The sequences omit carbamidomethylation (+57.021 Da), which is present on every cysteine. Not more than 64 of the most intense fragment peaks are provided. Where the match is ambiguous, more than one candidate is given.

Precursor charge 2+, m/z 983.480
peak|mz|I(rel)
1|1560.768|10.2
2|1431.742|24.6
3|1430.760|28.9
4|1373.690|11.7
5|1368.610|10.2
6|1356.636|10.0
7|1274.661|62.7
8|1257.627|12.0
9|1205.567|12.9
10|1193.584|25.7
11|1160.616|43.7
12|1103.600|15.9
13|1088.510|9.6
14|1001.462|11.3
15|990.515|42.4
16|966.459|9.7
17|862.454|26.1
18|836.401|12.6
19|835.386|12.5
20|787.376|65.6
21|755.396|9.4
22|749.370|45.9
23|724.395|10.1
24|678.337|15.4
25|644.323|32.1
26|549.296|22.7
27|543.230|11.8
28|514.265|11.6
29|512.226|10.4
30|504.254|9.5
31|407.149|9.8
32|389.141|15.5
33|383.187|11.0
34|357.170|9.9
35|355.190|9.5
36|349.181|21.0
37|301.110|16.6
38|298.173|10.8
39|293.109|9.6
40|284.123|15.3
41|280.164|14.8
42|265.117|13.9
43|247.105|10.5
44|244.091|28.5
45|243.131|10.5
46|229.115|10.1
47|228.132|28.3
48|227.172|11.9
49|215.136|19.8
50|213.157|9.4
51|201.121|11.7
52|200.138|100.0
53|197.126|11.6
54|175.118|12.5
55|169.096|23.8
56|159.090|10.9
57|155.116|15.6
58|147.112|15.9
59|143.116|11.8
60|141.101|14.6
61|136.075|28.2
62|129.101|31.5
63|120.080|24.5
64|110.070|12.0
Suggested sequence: EYNEGVNGLQIAESISSR, probability 99%
Modified residues: none | Theoretical neutral mass: 1964.9439 Da | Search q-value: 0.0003 | Measured neutral mass: 1964.945 Da
Matched peaks:
  136.075 imm. Y
  175.118 y1
  265.117 a2
  293.109 b2
  301.110 internal NEG
  349.181 y3
  389.141 b3-H2O
  407.149 b3
  549.296 y5
  678.337 y6
  749.370 y7
  862.454 y8
  990.515 y9
  1103.600 y10
  1160.616 y11
  1257.627 y12-NH3
  1274.661 y12
  1430.760 y14

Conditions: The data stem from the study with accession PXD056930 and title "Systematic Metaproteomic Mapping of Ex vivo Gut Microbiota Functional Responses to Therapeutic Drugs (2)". Recorded for this sample: organism: human gut metagenome; material: feces (ex vivo cultured gut microbiota). The proteins underwent trypsin digestion. How were the spectra acquired? On Orbitrap Exploris 480, using HCD.